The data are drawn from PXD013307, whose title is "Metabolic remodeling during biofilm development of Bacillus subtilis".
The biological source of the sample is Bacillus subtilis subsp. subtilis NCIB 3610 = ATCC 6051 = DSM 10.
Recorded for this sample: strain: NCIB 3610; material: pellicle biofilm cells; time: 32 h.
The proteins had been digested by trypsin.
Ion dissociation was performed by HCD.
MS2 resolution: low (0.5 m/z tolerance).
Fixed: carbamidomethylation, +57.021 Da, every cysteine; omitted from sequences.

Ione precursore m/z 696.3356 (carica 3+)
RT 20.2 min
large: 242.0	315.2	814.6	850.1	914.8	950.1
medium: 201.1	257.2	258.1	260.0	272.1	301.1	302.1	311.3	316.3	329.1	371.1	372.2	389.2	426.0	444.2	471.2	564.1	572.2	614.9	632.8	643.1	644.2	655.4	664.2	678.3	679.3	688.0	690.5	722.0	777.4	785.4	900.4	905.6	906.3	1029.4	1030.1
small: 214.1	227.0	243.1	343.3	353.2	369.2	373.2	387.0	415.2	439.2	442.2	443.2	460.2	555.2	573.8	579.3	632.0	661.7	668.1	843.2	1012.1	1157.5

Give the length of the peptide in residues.
Peptide length = 20 residues.

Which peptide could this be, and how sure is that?
STAEAGQDVAKEEQAQEPAK, probability 99%

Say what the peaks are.
y16++ 850.1; y18++ 950.1; y3 315.2; b3-H2O 242.0; y15++ 814.6; y17++ 914.8; y9 1029.4; y11++ 614.9; b4 389.2; y8 900.4; y13++ 722.0; b4-H2O 371.1; b3 260.0; y5 572.2; prec-H2O+++ 690.5; y4 444.2; y12++ 664.2; y12-H2O++ 655.4; y10 1157.5; b5 460.2; y5-NH3 555.2; y10++ 579.3; b5-H2O 442.2

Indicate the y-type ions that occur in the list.
y3, y4, y5, y8, y9, y10, y11, y12, y13, y15, y16, y17 and y18.

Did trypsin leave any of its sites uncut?
1 missed: after K11.